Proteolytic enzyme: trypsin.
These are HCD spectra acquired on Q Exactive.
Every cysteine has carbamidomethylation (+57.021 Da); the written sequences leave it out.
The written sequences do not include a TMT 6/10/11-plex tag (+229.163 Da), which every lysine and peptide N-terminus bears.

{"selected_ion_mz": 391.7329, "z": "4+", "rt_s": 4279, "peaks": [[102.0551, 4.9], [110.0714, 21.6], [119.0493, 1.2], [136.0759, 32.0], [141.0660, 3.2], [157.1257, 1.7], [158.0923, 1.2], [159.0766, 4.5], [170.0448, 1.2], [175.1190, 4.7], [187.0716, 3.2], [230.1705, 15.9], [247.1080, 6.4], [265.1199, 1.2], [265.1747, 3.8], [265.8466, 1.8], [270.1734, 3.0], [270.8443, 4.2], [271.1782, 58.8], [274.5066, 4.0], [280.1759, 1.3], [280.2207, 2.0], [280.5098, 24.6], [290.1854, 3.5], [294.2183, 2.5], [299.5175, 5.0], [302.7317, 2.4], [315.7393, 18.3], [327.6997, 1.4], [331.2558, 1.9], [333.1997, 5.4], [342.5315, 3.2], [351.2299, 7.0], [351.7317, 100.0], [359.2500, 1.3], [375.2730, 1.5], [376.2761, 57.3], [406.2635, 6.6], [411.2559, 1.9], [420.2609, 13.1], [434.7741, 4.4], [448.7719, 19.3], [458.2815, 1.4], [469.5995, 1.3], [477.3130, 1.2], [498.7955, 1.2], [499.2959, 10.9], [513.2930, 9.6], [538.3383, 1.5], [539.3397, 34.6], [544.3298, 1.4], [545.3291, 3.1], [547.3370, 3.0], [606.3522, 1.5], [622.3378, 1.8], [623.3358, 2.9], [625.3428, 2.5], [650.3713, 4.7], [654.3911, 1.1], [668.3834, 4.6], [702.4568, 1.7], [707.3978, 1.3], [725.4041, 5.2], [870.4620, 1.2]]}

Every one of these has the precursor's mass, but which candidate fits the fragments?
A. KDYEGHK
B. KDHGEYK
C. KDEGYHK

The answer is B. For the b and y ions, the match counts are 4 for A, 14 for B and 4 for C.

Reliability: firm, 99%
Ion assignments: b2 2+ 351.7317 | y1 376.2761 | y2 539.3397 | Y immonium 136.0759 | b3 3+ 280.5098 | H immonium 110.0714 | b4 2+ 448.7719 | tag ion 230.1705 | b3 2+ 420.2609 | b5 2+ 513.2930 | y4 725.4041 | b4 3+ 299.5175 | E immonium 102.0551 | y3-H2O 650.3713 | y3 668.3834 | int. GE-CO 159.0766 | int. GE 187.0716 | b5 3+ 342.5315 | y2 2+ 270.1734 | b1 2+ 294.2183 | b3-H2O 2+ 411.2559 | b2 702.4568 | y4-H2O 707.3978 | y1-NH3 359.2500